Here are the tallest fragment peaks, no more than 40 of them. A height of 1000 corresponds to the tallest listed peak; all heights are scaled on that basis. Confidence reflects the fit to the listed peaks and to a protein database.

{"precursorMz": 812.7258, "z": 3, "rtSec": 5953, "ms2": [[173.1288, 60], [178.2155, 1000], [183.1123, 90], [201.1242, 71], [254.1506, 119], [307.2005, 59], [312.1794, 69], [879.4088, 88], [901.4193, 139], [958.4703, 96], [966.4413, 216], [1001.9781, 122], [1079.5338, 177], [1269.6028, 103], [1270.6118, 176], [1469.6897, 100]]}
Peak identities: y2 = 312.18, y6 = 879.41, y7 = 966.44, y8 = 1079.53, y9 = 1269.60, y11 = 1469.69, y15++ = 901.42, b2 = 201.12, b2-H2O = 183.11, b3-H2O = 254.15, a2 = 173.13
Best hit: LSAYSLGGFAAEW(kyn)LSQEYFHR
Estimated probability: 40%
Other possibilities: something else (confidence 60%)
Precursor neutral mass: 2435.156 Da

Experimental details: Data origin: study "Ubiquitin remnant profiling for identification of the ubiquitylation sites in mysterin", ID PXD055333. The sample under study is from Homo sapiens. Sample details: strain: HEK293T; material: cells; genotype: mysterin RZ finger mutant (H4509A) overexpression; extract: K-ε-GG ubiquitin remnant peptide enrichment. The protein sample was treated with trypsin for digestion. These are HCD spectra acquired on Orbitrap Fusion Lumos.